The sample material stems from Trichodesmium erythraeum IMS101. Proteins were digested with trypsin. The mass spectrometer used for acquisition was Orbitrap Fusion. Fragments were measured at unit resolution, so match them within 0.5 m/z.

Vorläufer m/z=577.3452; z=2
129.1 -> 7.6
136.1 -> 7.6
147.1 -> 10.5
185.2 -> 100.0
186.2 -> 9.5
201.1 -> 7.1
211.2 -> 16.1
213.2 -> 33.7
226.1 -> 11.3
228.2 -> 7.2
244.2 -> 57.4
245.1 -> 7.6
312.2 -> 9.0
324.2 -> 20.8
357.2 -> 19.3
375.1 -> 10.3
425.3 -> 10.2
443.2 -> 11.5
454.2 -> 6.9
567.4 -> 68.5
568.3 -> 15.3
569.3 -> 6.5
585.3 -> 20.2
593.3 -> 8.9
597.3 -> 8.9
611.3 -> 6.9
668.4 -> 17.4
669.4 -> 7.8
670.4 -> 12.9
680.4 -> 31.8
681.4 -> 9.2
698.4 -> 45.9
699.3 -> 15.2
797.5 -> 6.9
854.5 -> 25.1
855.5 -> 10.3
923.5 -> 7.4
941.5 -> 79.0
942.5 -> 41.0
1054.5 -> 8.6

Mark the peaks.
{"129.1": "y1-H2O+", "147.1": "y1+", "185.2": "a2+", "213.2": "b2+", "226.1": "y2-H2O+", "244.2": "y2+", "357.2": "b4+ or y3+", "567.4": "y5+", "668.4": "y6+", "669.4": "y6+ 13C", "854.5": "y8+", "855.5": "y8+ 13C", "923.5": "y9-H2O+", "941.5": "y9+", "942.5": "y9+ 13C", "1054.5": "y10+"}

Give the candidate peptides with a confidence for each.
VLSGETPLLPK
Conf.: 0.99

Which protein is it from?
Uncharacterized protein (Tery_3895, Q10XU4), residues 70 to 80.